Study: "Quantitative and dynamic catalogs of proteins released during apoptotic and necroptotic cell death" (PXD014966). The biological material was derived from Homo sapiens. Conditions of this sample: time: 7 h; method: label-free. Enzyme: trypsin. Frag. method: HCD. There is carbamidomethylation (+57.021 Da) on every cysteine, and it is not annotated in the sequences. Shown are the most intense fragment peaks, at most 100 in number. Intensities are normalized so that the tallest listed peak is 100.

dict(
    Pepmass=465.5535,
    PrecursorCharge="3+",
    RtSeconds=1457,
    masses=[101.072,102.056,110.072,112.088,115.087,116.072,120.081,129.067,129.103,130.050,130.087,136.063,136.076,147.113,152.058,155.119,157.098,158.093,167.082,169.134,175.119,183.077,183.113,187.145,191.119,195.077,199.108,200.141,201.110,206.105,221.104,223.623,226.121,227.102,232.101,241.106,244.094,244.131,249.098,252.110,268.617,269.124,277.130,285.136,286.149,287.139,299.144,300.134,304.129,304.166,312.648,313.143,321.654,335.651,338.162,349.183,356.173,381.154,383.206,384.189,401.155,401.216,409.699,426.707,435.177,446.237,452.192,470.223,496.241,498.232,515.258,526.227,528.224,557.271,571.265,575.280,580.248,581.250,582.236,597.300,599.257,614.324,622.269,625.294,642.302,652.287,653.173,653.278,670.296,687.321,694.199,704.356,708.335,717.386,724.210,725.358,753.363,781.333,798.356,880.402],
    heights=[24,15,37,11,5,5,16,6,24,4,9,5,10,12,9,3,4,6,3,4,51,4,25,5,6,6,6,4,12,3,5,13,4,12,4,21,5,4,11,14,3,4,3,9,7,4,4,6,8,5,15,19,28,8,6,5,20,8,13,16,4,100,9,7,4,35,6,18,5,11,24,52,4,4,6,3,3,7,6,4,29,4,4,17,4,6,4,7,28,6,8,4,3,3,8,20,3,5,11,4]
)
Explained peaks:
y1+ 175.119
y2+ 304.166
y3+ 401.216
y3++ 201.110
y4+ 515.258
y5+ 614.324
y6+ 725.358
b3+ 356.173
b4+ 470.223
b5+ 599.257
b5++ 300.134
b6+ 670.296
b6++ 335.651
b7+ 781.333
b8+ 880.402
y1-NH3+ 158.093
y2-H2O+ 286.149
y2-NH3+ 287.139
y3-H2O+ 383.206
y3-NH3+ 384.189
y4-NH3+ 498.232
y5-NH3+ 597.300
y6-NH3+ 708.335
b3-H2O+ 338.162
b5-H2O+ 581.250
b5-NH3+ 582.236
b6-H2O+ 652.287
b6-NH3+ 653.278
a2+ 191.119
a5+ 571.265
a6+ 642.302
AQ(-17.03) internal 183.077
PE-CO internal 199.108
PE internal 227.102
NE internal 244.094
HN internal 252.110
FH internal 285.136
HNE internal 381.154
HNEA internal 452.192
FHNE internal 528.224
imm(E) 102.056
imm(H) 110.072
imm(R-NH3) 112.088
imm(F) 120.081
Proposed peptides:
1. AFHNEAQ(-17.03)VNPER (prob. 0.70)
Neutral mass: 1393.639 Da